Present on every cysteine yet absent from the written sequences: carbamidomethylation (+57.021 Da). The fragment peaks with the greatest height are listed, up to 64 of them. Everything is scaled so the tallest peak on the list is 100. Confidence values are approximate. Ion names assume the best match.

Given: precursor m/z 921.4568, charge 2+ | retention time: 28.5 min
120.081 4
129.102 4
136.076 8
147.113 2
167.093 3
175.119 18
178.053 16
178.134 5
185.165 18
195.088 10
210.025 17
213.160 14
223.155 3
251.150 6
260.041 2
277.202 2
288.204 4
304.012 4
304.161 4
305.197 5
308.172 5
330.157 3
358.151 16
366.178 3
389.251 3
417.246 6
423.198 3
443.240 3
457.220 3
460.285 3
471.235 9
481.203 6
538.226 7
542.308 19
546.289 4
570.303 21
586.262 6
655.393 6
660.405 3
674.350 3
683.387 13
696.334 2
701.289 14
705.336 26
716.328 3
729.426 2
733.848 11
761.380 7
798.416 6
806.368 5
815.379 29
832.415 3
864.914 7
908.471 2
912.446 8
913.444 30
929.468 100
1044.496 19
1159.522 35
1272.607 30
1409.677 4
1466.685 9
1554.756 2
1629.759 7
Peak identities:
136.076,Y immonium
167.093,internal-GH-CO
175.119,y(1)
185.165,a(2)
195.088,internal-GH
213.160,b(2)
223.155,internal-HL-CO
251.150,internal-HL
304.161,y(2)
308.172,internal-GHL
358.151,internal-YGH
366.178,internal-HLD
417.246,y(3)
423.198,internal-GHLD
457.220,b(8)^2+
471.235,internal-YGHL
481.203,internal-HLDD
542.308,a(5)
546.289,y(4)
570.303,b(5)
655.393,a(6)
674.350,y(5)
683.387,b(6)
696.334,y(12)-H2O^2+
705.336,y(12)^2+
733.848,y(13)^2+
761.380,y(6)
798.416,b(7)
806.368,y(14)-H2O^2+
815.379,y(14)^2+
832.415,y(7)
864.914,y(15)^2+
912.446,precursor-H2O^2+
913.444,b(8)
929.468,y(8)
1044.496,y(9)
1159.522,y(10)
1272.607,y(11)
1409.677,y(12)
1466.685,y(13)
1629.759,y(14)
Potential peptides:
- IVYGHLDDPASQEIER (firm)
Formula: C80H124N22O28
Monoisotopic mass: 1840.8955 Da
Precursor mass error: +1.9 ppm
Matched intensity: 82%
Protein match: Aconitate hydratase, mitochondrial (ACO2, Q99798)
Residues: 69-84
Precursor neutral mass: 1840.899 Da
Order not fixed by the main ion series: none

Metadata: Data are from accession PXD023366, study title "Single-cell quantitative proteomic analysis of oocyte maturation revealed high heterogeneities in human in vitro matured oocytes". The sample under study is from Homo sapiens. Experimental condition: material: oocyte (single cell); time: germinal vesicle stage; treatment: none (immature). Digested with trypsin. Instrument: Q Exactive HF (fragmentation by HCD).